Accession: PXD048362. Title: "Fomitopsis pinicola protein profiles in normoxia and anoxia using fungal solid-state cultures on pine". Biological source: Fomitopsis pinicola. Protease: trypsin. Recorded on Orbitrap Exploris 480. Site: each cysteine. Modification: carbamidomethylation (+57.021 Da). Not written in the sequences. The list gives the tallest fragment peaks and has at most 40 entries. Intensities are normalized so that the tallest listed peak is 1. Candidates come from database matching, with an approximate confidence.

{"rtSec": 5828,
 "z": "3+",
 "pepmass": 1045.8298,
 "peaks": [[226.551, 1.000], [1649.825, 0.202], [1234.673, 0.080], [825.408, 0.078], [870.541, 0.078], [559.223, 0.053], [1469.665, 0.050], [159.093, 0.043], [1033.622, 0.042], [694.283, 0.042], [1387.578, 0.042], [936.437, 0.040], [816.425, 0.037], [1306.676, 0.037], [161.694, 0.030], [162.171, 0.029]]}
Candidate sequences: {"VGAFM(ox)CSYNAVNGVPSCANSYLLQDILR": "uncertain"}
Observed mass: 3134.468 Da
Labelled peaks: y14 = 1649.825; y10 = 1234.673; y14++ = 825.408; y7 = 870.541; b13 = 1387.578; y14-H2O++ = 816.425